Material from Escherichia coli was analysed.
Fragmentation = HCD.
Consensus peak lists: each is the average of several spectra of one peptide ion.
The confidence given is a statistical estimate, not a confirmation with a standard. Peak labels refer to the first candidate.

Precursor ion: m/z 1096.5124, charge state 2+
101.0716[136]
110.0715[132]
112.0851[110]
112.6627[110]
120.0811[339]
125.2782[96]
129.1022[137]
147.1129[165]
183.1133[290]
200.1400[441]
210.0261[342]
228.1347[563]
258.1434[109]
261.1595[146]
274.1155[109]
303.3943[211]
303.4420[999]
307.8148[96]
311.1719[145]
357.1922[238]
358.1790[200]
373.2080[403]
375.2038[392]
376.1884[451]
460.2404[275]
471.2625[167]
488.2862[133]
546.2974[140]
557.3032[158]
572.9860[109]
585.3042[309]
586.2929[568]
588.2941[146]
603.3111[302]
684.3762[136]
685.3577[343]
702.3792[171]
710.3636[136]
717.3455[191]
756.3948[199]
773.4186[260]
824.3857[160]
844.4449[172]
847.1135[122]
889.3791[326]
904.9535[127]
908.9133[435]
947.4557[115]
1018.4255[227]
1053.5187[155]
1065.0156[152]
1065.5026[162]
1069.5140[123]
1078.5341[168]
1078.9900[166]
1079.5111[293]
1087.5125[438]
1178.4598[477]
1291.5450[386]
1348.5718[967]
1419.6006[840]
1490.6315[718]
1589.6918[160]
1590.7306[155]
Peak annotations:
147.1129	y1 +K
373.2080	y3 +PE
460.2404	y4 +S
588.2941	y5 +Q
717.3455	y6 +E
889.3791	y8 +GD
1018.4255	y9 +E
1178.4598	y10 +C[Carbamidomethyl]
1291.5450	y11 +L
1348.5718	y12 +G
1419.6006	y13 +A
1490.6315	y14 +A
1589.6918	y15 +V
228.1347	b2 +QV
375.2038	b3 +F
488.2862	b4 +L
603.3111	b5 +D
702.3792	b6 +V
773.4186	b7 +A
844.4449	b8 +A
129.1022	y1-H2O
258.1434	y2-H2O
357.1922	b3-H2O
358.1790	b3-NH3
471.2625	b4-NH3
585.3042	b5-H2O
586.2929	b5-NH3
684.3762	b6-H2O
685.3577	b6-NH3
756.3948	b7-NH3
101.0716	a1
200.1400	a2
1087.5125	p-H2O^2+
261.1595	internal-FL
376.1884	internal-FLD
120.0811	F immonium
Peptide call: QVFLDVAAGLC[Carbamidomethyl]EGDEQSPEK
ID confidence: almost certain, 99%
Other contenders: nothing close
Molecular formula: C93H146N24O35S
Cleavages seen: 16 of 19
Order not shown by the fragments: Q1-V2, G13-D14, P18-E19